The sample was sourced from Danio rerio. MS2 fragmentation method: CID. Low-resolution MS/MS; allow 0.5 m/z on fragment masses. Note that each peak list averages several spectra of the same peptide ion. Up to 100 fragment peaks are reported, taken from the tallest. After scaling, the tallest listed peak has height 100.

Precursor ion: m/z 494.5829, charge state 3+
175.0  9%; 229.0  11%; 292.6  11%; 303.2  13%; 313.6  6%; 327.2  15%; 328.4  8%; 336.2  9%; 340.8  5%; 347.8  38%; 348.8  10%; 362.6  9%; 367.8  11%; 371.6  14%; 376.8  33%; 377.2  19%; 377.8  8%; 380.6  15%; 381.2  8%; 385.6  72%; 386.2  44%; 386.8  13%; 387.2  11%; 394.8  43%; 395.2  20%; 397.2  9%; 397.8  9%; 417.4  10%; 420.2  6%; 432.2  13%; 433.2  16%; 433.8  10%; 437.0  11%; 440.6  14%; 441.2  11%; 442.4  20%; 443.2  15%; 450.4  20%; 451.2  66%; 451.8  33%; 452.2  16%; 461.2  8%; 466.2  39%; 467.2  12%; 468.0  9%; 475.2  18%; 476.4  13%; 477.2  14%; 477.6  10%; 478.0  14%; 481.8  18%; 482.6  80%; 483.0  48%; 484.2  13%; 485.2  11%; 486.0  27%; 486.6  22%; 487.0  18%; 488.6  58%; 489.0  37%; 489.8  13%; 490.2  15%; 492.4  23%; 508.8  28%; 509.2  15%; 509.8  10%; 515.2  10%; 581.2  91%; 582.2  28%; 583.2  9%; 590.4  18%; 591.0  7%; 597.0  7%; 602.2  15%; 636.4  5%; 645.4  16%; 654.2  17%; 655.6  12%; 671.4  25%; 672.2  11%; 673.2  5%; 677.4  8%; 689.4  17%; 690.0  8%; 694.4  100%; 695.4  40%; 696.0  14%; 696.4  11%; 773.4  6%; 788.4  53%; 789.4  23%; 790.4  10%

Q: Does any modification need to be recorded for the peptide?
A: No, nothing to report.

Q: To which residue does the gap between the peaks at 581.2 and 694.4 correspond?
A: gap=113.2; residue=leucine or isoleucine (L/I); residue mass=113.1

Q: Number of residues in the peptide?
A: It contains 12 residues.

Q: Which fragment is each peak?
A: 175.0 = y1 +R | 303.2 = y2 +Q | 466.2 = y3 +Y | 581.2 = y4 +D | 694.4 = y5 +I | 347.8 = y5 2+ | 515.2 = b4 | 602.2 = b5 +S | 689.4 = b6 +S | 788.4 = b7 +V | 394.8 = b7 2+ | 451.2 = b8 2+ +I | 508.8 = b9 2+ +D | 386.2 = a3 | 397.2 = y6 2+ or b3-NH3 | 488.6 = precursor-H2O 3+ | 467.2 = y3 M+1 | 582.2 = y4 M+1 | 695.4 = y5 M+1 | 789.4 = b7 M+1

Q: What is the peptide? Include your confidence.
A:
  REQTSSVIDYQR	99%

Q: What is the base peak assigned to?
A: m/z 694.4 is identified as y5, representing the last 5 residues (IDYQR), charge 1+.

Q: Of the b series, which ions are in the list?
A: b4, b5, b6, b7, b8 and b9.